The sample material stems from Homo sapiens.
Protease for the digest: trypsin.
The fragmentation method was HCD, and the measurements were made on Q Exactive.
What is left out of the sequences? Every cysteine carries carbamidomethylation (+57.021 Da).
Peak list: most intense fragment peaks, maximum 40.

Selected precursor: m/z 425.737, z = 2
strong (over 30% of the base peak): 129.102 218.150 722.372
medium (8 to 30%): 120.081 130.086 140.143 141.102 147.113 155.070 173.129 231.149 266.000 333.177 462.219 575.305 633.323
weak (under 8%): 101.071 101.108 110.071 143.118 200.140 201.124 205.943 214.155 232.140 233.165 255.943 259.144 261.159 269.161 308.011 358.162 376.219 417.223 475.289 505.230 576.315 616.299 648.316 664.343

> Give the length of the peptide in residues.
Residues: 7.

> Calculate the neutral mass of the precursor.
The calculation (m/z − 1.00728) × 2 returns 849.459 Da.

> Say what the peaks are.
{"y1": 147.113, "y2": 218.150, "y3": 333.177, "y4": 462.219, "y5": 575.305, "y6": 722.372, "b5": 633.323, "y1-H2O": 129.102, "y1-NH3": 130.086, "y2-H2O": 200.140, "y2-NH3": 201.124, "b2-NH3": 259.144, "b5-NH3": 616.299, "a1": 101.108, "prec-NH3²⁺": 417.223, "internal-FL-CO": 233.165, "internal-FL": 261.159, "internal-LED": 358.162, "internal-FLED": 505.230, "F immonium": 120.081}

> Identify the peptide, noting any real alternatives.
  KFLEDAK: very high

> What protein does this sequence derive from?
Serpin A12 (SERPINA12, Q8IW75), residues 149 to 155.

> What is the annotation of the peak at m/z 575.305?
m/z 575.305 is assigned as y5, that is, the last 5 residues (LEDAK), charge 1+.

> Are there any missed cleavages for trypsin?
Yes, 1: after K1.

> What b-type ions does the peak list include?
b5.